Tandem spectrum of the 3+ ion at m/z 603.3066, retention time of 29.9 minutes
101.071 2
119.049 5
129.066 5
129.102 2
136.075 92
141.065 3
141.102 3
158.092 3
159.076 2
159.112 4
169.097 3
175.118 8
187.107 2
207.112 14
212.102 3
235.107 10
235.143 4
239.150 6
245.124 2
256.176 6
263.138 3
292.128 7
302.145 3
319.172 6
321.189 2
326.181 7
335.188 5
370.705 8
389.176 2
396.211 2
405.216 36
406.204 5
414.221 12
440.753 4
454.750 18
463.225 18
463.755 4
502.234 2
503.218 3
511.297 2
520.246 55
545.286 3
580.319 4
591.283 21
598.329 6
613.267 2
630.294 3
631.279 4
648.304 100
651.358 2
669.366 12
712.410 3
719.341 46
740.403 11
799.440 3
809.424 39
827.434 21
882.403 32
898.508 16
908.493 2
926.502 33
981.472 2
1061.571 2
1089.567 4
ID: VRPASSAASVYAGAGGSGSR (99%)
Molecular formula: C74H122N26O27; Precursor mass error: +0.4 ppm; Stretches of unproven order: V1-R2, P3-S5, G18-S19
Fragment ions:
101.071 2 int AG-CO
119.049 5 ?
129.066 5 int AG
129.102 2 ?
136.075 92 imm(Y)
141.065 3 int AS-H2O
141.102 3 int PA-CO
158.092 3 y1-NH3
159.076 2 int AS
159.112 4 int SV-CO
169.097 3 int PA
175.118 8 y1
187.107 2 int SV
207.112 14 int YA-CO
212.102 3 ?
235.107 10 int YA
235.143 4 int VY-CO
239.150 6 b2-NH3
245.124 2 y2-NH3
256.176 6 b2
263.138 3 int VY
292.128 7 int YAG
302.145 3 y3-NH3
319.172 6 y3
321.189 2 ?
326.181 7 b7-H2O²⁺
335.188 5 b7²⁺
370.705 8 b8²⁺
389.176 2 y4-NH3
396.211 2 ?
405.216 36 b9-H2O²⁺
406.204 5 y4
414.221 12 b9²⁺
440.753 4 ?
454.750 18 b10-H2O²⁺
463.225 18 y5
463.755 4 b10²⁺
502.234 2 y6-H2O
503.218 3 y6-NH3
511.297 2 b5
520.246 55 y6
545.286 3 b11²⁺
580.319 4 b6-H2O
591.283 21 y7
598.329 6 b6
613.267 2 ?
630.294 3 y8-H2O
631.279 4 y8-NH3
648.304 100 y8
651.358 2 b7-H2O
669.366 12 b7
712.410 3 a8
719.341 46 y9
740.403 11 b8
799.440 3 a9
809.424 39 b9-H2O
827.434 21 b9
882.403 32 y10
898.508 16 a10
908.493 2 b10-H2O
926.502 33 b10
981.472 2 y11
1061.571 2 a11
1089.567 4 b11

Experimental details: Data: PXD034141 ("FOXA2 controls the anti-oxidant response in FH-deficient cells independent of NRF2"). This one is from Mus musculus. Sample conditions: strain: Fh1-/- clone 1 cell line; material: cells; genotype: Fh1 knockout; time: 48 hours culture; extract: RIME immunoprecipitation, on-bead tryptic digest. Digestion enzyme: trypsin. Measured on Q Exactive HF (HCD).